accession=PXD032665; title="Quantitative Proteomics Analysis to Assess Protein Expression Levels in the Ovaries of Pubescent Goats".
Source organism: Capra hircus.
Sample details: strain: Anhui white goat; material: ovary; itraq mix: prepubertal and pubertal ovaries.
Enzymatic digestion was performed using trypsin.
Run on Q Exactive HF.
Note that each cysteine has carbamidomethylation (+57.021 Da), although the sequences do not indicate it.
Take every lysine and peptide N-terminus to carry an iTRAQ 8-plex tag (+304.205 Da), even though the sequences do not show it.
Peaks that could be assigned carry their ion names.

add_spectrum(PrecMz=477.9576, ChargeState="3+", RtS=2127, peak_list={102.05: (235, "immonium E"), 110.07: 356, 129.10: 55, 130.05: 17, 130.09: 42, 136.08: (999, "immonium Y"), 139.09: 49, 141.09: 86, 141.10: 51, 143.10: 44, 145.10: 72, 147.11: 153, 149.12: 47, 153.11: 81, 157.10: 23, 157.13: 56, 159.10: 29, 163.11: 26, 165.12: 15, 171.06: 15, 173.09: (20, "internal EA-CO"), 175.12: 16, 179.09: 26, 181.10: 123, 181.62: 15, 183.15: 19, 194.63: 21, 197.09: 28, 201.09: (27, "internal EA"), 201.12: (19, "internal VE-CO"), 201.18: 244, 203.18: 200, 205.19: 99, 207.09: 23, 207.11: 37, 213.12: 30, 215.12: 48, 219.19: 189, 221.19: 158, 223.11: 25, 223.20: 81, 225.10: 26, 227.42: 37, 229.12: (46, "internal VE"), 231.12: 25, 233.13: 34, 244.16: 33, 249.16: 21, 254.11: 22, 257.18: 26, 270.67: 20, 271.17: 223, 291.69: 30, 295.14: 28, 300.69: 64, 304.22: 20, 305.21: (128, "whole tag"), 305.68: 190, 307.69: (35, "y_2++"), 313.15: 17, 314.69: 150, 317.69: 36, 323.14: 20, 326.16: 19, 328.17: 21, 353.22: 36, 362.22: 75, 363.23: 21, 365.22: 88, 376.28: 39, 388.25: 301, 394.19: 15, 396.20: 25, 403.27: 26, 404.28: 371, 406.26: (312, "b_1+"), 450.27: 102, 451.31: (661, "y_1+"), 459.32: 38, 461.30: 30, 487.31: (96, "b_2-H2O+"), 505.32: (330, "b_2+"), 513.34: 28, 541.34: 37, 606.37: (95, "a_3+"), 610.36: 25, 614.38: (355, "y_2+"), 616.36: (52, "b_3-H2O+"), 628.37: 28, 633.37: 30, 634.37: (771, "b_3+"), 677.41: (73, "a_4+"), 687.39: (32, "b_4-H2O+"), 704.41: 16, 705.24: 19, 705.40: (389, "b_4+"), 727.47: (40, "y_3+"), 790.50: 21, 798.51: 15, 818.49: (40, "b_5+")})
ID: TVEALYK (confident)
Elemental formula: C52[13C]14H110N14[15N]2O18; Monoisotopic mass: 1430.8594 Da; Intensity explained: 49%; Cleavages seen: 6 of 6; Neutral mass: 1430.851 Da; Order not shown by the fragments: none